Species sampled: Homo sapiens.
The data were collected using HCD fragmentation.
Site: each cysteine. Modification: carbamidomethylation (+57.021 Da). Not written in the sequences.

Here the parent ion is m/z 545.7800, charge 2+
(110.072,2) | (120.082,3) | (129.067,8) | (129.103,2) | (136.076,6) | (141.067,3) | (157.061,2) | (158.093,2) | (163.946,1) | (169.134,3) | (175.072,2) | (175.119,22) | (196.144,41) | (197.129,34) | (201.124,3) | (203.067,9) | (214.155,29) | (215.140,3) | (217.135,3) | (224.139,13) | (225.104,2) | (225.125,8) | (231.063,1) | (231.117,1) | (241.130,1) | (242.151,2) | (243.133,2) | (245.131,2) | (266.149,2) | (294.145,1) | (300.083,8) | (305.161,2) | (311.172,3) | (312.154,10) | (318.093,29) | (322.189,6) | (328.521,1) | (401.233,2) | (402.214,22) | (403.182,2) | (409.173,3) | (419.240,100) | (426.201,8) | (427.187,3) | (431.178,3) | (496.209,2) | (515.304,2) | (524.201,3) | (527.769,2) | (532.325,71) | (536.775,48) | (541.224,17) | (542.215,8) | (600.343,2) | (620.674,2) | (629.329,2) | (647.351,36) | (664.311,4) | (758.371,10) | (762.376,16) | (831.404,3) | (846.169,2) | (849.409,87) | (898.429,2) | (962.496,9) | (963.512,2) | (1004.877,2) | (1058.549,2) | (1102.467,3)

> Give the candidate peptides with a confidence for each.
QLSDDIPFR
Confidence: secure, 99%

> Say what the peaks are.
[(419.240, "y3"), (849.409, "y7"), (532.325, "y4"), (536.775, "precursor-H2O++"), (647.351, "y5"), (214.155, "a2"), (318.093, "int. SDD"), (175.119, "y1"), (402.214, "y3-NH3"), (541.224, "b5-H2O"), (762.376, "y6"), (224.139, "b2-H2O"), (312.154, "b3-NH3"), (203.067, "int. SD"), (962.496, "y8"), (300.083, "int. SDD-H2O"), (426.201, "b4-H2O"), (225.125, "b2-NH3"), (542.215, "b5-NH3"), (322.189, "y2"), (831.404, "y7-H2O"), (427.187, "b4-NH3"), (201.124, "int. LS"), (120.082, "imm(F)"), (311.172, "b3-H2O"), (431.178, "int. LSDD"), (158.093, "y1-NH3"), (242.151, "b2"), (898.429, "b8-H2O"), (401.233, "y3-H2O"), (515.304, "y4-NH3"), (305.161, "y2-NH3"), (175.072, "int. SD-CO"), (231.063, "int. DD")]

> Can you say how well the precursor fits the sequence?
By calculation the m/z is 545.7800, which means an error of 0.0 ppm.